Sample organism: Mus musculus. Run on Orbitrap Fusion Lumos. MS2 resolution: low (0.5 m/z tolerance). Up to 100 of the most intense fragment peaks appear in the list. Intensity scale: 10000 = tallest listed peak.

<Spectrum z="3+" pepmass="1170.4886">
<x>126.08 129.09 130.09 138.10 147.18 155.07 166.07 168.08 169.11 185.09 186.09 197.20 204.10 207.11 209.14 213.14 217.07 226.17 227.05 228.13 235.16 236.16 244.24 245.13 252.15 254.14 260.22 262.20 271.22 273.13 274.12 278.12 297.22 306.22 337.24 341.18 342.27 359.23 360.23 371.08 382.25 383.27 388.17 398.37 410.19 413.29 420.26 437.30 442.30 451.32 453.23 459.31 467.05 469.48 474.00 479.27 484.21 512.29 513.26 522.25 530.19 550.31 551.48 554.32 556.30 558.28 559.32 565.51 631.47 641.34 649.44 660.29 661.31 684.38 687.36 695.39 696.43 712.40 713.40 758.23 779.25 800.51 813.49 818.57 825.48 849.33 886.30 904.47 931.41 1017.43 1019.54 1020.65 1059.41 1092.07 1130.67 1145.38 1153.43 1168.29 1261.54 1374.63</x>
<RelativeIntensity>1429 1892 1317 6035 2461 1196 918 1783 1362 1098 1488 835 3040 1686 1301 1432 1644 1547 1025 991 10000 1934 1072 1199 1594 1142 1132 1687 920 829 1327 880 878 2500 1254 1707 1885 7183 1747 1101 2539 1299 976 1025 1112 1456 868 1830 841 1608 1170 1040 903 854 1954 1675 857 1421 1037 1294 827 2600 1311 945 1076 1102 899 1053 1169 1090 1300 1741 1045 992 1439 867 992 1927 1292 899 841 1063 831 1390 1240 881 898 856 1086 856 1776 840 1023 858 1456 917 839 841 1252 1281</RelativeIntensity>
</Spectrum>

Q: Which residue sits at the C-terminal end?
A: Lysine, symbol K.

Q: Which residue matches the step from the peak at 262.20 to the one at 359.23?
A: The distance between the peaks is 97.03, which fits the residue mass of proline (P), 97.05.

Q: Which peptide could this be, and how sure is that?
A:
1. MLPHAPGVQMQAIPEDAVHEDS(ph)GDEDGEDPDK (prob. 99%)

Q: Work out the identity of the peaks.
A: 129.09 = y1-H2O | 147.18 = y1 | 245.13 = b2 | 262.20 = y2 | 341.18 = y3-H2O | 359.23 = y3 | 360.23 = y3 13C | 451.32 = a4 | 479.27 = b4 | 550.31 = b5 | 660.29 = y6 | 904.47 = y8 | 1019.54 = y9 or y19-H3PO4 2+ | 1059.41 = y10-NH3 or y19-H2O 2+ | 1145.38 = y11-H3PO4 | 1374.63 = b13

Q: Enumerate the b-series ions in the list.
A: b2, b4, b5 and b13.

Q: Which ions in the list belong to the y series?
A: y1, y2, y3, y6 and y8.

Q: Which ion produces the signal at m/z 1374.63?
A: Ion b13 is the peak at m/z 1374.63: the first 13 residues (MLPHAPGVQMQAI), charge 1+.